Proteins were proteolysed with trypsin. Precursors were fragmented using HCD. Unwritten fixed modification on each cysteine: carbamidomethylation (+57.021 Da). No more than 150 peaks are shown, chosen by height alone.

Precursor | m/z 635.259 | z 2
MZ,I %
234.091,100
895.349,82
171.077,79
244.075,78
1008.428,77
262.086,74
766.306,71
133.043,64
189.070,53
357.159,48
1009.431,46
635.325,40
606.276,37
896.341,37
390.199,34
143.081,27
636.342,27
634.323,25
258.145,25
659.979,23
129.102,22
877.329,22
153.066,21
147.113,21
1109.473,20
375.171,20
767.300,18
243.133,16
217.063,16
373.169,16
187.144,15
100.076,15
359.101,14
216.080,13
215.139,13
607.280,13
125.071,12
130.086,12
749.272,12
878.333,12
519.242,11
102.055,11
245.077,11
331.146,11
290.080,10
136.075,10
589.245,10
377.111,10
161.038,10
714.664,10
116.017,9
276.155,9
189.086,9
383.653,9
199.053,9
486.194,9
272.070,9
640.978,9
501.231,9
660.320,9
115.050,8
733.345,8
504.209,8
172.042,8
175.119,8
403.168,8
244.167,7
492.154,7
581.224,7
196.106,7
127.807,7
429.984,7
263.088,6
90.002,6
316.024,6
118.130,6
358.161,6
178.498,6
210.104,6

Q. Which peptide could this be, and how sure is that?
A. {"CTLECSENEK": "99%"}

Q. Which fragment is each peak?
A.
a2: 234.09
y7: 895.35
b2-H2O: 244.08
y8: 1008.43
b2: 262.09
y6: 766.31
a1: 133.04
b3-H2O: 357.16
y8 13C: 1009.43
y5: 606.28
y3: 390.20
y2-H2O: 258.15
y1-H2O: 129.10
y7-H2O: 877.33
y1: 147.11
y9: 1109.47
b3: 375.17
internal-LE: 243.13
y3-NH3: 373.17
internal-TL-CO: 187.14
internal-ECS-H2O: 359.10
internal-TL: 215.14
y5 13C: 607.28
y1-NH3: 130.09
y6-NH3: 749.27
y7-H2O 13C: 878.33
y4: 519.24
E immonium: 102.06
b2-H2O 13C: 245.08
internal-EC: 290.08
y5-NH3: 589.25
internal-ECS: 377.11
y2: 276.16
y6++: 383.65
internal-EC-H2O: 272.07
y4-H2O: 501.23
b4: 504.21
internal-LEC: 403.17
b2 13C: 263.09
b3-H2O 13C: 358.16

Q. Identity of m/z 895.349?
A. The annotation at m/z 895.349 is y7, which stands for the last 7 residues (ECSENEK), charge 1+.

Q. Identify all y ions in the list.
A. y1, y2, y3, y4, y5, y6, y7, y8 and y9.

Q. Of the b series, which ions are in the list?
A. b2, b3 and b4.